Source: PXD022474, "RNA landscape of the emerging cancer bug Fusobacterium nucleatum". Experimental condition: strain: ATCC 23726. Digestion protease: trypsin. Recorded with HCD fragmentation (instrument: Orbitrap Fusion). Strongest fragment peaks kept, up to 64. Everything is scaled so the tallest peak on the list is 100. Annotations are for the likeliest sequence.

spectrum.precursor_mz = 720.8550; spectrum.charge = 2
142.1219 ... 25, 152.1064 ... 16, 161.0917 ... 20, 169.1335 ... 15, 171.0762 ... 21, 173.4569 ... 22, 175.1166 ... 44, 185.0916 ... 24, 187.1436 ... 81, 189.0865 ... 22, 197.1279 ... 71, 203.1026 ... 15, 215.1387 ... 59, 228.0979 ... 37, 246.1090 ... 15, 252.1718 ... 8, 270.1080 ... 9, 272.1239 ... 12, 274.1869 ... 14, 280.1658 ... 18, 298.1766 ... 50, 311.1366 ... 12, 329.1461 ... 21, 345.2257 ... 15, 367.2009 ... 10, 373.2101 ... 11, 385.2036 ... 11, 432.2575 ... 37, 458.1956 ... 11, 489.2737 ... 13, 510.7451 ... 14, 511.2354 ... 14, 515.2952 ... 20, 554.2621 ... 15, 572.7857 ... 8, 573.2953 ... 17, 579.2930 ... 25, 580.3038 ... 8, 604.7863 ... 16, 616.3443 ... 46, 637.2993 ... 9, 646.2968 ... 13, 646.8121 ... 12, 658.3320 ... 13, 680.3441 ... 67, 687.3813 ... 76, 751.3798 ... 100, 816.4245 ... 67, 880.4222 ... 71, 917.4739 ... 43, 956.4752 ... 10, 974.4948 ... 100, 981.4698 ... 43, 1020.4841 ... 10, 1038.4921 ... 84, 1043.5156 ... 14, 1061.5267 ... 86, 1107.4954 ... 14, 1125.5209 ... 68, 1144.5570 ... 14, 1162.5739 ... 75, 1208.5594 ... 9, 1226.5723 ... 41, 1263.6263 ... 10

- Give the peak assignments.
  175.1166 y1, 274.1869 y2, 345.2257 y3, 432.2575 y4, 579.2930 y5, 680.3441 y6, 751.3798 y7, 880.4222 y8, 981.4698 y9, 1038.4921 y10, 1125.5209 y11, 1226.5723 y12, 215.1387 b2, 515.2952 y5-64, 616.3443 y6-64, 687.3813 y7-64, 816.4245 y8-64, 917.4739 y9-64, 974.4948 y10-64, 1020.4841 y10-18, 510.7451 y10-18(2+), 511.2354 y10-17(2+), 1061.5267 y11-64, 554.2621 y11-18(2+), 1162.5739 y12-64, 1208.5594 y12-18, 604.7863 y12-18(2+), 1263.6263 y13-64, 197.1279 b2-18, 298.1766 b3-18, 187.1436 a2, 161.0917 int. TS-28, 171.0762 int. TS-18, 185.0916 int. TT-18, 189.0865 int. TS, 203.1026 int. TT, 228.0979 int. TSG-18, 246.1090 int. TSG

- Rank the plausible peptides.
  - LTTSGTEATM(+15.99)SAVR (confident, 99%)

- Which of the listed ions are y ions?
  y1, y2, y3, y4, y5, y6, y7, y8, y9, y10, y11 and y12.